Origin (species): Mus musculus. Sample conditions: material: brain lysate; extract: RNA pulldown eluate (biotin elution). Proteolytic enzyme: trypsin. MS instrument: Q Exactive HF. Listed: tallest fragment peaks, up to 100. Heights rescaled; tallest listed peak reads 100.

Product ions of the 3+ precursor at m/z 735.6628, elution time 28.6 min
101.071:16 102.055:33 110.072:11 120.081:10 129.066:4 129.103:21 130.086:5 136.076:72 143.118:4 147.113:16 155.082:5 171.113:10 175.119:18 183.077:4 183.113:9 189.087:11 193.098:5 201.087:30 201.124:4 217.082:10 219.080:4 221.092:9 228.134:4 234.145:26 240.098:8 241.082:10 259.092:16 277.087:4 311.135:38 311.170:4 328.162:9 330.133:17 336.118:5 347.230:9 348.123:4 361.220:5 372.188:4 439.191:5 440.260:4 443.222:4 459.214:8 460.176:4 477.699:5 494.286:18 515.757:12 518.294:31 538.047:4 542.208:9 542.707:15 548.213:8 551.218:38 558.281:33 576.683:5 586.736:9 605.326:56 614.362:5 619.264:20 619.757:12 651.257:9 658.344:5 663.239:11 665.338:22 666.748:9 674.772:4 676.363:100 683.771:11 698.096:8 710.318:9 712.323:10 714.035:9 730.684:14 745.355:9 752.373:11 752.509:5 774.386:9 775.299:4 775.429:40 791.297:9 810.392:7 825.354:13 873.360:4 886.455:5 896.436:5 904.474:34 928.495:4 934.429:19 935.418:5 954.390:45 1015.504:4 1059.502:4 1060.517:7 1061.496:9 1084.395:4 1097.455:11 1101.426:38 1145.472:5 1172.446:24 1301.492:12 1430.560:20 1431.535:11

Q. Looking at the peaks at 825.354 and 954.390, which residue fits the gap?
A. Here the gap is 129.036, a match for glutamate (E) with its residue mass of 129.043.

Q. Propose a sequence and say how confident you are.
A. [-17.0265]-QAQQDRDEM[+15.9949]AEEVASGNLSK (very strong)

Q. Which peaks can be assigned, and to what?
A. 101.07 [imm(Q)]; 102.06 [imm(E)]; 129.10 [y1-H2O]; 130.09 [y1-NH3]; 143.12 [internal VA-CO]; 147.11 [y1]; 155.08 [a2]; 171.11 [internal VA]; 183.08 [b2]; 183.11 [internal LS-H2O]; 201.09 [internal AE]; 201.12 [internal LS]; 219.08 [internal M[+15.9949]A]; 228.13 [internal NL]; 234.15 [y2]; 241.08 [internal EE-H2O]; 259.09 [internal EE]; 277.09 [internal EM[+15.9949]]; 311.14 [b3]; 328.16 [internal AQQ]; 347.23 [y3]; 348.12 [internal EM[+15.9949]A]; 372.19 [internal SGNL]; 439.19 [b4]; 477.70 [b8++]; 518.29 [y5]; 542.21 [b9-H2O++]; 542.71 [b9-NH3++]; 548.21 [internal RDEM[+15.9949]]; 551.22 [b9++]; 586.74 [b10++]; 605.33 [y6]; 651.26 [b11++]; 676.36 [y7]; 710.32 [b6]; 775.43 [y8]; 825.35 [b7]; 886.46 [y9-H2O]; 904.47 [y9]; 954.39 [b8]; 1015.50 [y10-H2O]; 1084.40 [b9-NH3]; 1101.43 [b9]; 1430.56 [b12]

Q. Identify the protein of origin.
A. Myosin-14 (Myh14, Q6URW6), residues 1726 to 1745.

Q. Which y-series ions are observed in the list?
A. y1, y2, y3, y5, y6, y7, y8 and y9.

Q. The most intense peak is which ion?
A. m/z 676.363 is labelled y7, which refers to the last 7 residues (ASGNLSK), charge 1+.